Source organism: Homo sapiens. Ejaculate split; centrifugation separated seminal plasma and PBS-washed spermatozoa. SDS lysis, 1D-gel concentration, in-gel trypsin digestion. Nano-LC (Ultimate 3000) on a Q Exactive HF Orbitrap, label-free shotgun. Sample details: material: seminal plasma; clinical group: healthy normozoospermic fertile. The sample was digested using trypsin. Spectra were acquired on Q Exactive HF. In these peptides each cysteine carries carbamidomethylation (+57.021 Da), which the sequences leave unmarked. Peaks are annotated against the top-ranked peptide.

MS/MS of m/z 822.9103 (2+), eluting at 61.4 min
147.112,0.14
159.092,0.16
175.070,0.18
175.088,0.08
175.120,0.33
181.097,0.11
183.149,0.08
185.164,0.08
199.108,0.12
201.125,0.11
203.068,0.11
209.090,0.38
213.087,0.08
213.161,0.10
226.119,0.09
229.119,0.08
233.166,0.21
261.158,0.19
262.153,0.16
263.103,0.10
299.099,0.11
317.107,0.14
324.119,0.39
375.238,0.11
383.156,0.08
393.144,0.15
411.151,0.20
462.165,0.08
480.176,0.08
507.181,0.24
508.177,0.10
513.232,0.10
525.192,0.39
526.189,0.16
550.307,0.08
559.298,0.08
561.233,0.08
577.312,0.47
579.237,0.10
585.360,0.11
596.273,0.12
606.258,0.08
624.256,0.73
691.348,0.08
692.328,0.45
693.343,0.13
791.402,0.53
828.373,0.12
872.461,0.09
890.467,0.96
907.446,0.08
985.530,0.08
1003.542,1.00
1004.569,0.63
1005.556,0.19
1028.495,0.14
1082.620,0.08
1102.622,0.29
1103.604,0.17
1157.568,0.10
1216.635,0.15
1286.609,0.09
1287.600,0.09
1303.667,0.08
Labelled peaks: imm(W) 159.092 | y1 175.120 | internal VI-28 185.164 | a2 199.108 | b2-18 209.090 | internal PD 213.087 | internal VI 213.161 | y2 262.153 | internal DSN-18 299.099 | internal DSN 317.107 | b3-18 324.119 | y3 375.238 | b4-18 411.151 | internal PDSNV 513.232 | b5-18 525.192 | y4-18 559.298 | y4 577.312 | b6-18 624.256 | y5 692.328 | y6 791.402 | y7-18 872.461 | y7 890.467 | y8-18 985.530 | y8 1003.542 | y9 1102.622
Peptide matches:
1) EPDSNVIVVDW[+15.9949]LSR (90%)
Mods: oxidation on W11 | Calculated monoisotopic mass: 1643.8155 Da | Source protein: Lipoprotein lipase (LPL, P06858) | Residues: 103-116 | Protein's organism: Homo sapiens | Measured neutral mass: 1643.806 Da